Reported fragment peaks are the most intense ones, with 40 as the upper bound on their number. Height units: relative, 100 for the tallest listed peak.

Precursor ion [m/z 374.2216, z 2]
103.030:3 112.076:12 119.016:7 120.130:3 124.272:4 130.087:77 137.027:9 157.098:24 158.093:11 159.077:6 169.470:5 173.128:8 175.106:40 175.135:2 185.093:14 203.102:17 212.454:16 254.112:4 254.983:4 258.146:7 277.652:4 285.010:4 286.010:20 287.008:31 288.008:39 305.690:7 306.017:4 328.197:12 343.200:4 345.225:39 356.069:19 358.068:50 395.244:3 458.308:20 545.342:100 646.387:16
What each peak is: 345.225 -> y3 +GLR; 458.308 -> y4 +I; 545.342 -> y5 +S; 646.387 -> y6 +T; 203.102 -> b2 +TT; 158.093 -> y1-17; 328.197 -> y3-17; 185.093 -> b2-18; 175.106 -> a2; 258.146 -> internal SIG
Match: TTSIGLR
Chance of being right: 98%
PTMs: none | Share of listed intensity explained: 43% | Backbone bonds with an ion: 4 of 6 | Protein match: Aerobic glycerol-3-phosphate dehydrogenase (glpD, P18158) | Protein positions: 120-126 | Species: Bacillus subtilis | Precursor neutral mass: 746.429 Da | Residues the ladder does not order: G5-R7

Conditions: Source species: Bacillus subtilis subsp. subtilis str. 168. Conditions of this sample: strain: 168. The sample was digested using trypsin. Instrument of acquisition: Q Exactive.